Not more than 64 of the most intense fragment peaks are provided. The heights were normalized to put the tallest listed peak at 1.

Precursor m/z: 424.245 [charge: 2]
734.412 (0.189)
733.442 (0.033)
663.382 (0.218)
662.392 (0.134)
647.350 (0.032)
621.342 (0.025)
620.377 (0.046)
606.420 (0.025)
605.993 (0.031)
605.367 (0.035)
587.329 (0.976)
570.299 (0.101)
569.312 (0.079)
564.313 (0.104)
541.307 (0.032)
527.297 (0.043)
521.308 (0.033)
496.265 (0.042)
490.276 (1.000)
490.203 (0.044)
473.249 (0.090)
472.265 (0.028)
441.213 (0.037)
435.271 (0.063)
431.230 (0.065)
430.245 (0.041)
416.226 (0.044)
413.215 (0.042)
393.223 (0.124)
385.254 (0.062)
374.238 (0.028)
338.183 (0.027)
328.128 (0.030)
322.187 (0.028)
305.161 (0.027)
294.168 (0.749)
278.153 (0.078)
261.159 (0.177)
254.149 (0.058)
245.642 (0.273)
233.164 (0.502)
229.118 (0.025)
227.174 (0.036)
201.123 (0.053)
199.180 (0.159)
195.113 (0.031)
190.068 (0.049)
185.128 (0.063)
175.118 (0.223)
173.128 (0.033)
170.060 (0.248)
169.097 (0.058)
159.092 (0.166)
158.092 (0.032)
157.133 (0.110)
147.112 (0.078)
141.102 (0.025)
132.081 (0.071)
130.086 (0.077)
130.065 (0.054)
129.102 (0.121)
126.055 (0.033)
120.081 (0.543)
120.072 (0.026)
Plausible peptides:
1. LFPPAFR (confidence 99%)
Calculated mass: 846.4752 Da
Cleavages seen: 5 of 6
Observed mass: 846.475 Da
Order not shown by the fragments: L1-F2
Labelled peaks: 490.28 -> y4 | 587.33 -> y5 | 294.17 -> y5++ | 120.08 -> immonium F | 233.16 -> a2 | 245.64 -> y4++ | 175.12 -> y1 | 261.16 -> b2 | 393.22 -> y3 | 570.30 -> y5-NH3 | 473.25 -> y4-NH3 | 169.10 -> int. PA | 413.22 -> int. FPPA | 158.09 -> y1-NH3 | 195.11 -> int. PP | 322.19 -> y2 | 472.27 -> y4-H2O | 305.16 -> y2-NH3 | 141.10 -> int. PA-CO

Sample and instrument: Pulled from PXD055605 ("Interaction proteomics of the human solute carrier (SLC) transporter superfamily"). The sample was prepared from Homo sapiens. Sample details: strain: HEK 293 Jump In T-REx; material: cells; genotype: overexpression of strep-HA-tagged SLC15A3; treatment: doxycycline induction; dose: 1 µg/mL doxycycline; time: 24 h induction; medium: high-glucose DMEM with 10% FBS; extract: StrepTactin affinity purification. Protease used: trypsin. Acquired on Q Exactive with HCD.